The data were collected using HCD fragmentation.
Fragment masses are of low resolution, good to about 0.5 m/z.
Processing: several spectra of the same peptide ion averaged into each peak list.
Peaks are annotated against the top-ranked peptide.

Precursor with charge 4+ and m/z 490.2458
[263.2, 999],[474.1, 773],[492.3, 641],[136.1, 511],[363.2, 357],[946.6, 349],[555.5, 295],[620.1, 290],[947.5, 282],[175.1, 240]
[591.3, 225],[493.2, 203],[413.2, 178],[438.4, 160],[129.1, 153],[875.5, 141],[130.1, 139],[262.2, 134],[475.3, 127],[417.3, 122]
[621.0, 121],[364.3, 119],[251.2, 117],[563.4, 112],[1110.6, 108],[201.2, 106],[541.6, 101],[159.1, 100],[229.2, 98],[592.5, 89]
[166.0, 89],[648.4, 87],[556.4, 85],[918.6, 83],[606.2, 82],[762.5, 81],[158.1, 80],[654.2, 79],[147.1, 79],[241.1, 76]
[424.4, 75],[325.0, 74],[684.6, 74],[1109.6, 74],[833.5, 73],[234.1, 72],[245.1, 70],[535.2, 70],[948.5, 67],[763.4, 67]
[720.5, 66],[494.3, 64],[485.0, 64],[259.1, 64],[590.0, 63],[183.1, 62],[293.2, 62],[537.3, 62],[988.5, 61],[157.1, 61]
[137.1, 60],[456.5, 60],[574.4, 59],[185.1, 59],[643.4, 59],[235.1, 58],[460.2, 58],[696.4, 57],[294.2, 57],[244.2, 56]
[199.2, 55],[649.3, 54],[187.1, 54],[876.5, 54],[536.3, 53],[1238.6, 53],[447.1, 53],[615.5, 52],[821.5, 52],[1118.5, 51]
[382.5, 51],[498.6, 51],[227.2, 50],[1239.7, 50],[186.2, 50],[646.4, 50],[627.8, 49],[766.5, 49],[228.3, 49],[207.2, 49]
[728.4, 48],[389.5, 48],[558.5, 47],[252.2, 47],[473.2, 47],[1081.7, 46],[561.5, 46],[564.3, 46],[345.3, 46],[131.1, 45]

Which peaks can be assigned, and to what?
175.1 y1, 262.2 y2, 363.2 y3, 492.3 y4, 591.3 y5, 720.5 y6, 251.2 b2, 762.5 b6, 875.5 b7, 438.4 b7²⁺, 946.6 b8, 474.1 b8²⁺, 1109.6 b9, 555.5 b9²⁺, 1238.6 b10, 620.1 b10²⁺, 157.1 y1-H2O, 158.1 y1-NH3, 244.2 y2-H2O, 245.1 y2-NH3, 136.1 Imm-Y, 364.3 y3 13C, 493.2 y4 13C, 592.5 y5 13C, 876.5 b7 13C, 1239.7 b10 13C

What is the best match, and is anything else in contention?
IHERPELAYEEVETSR
Match probability: 99%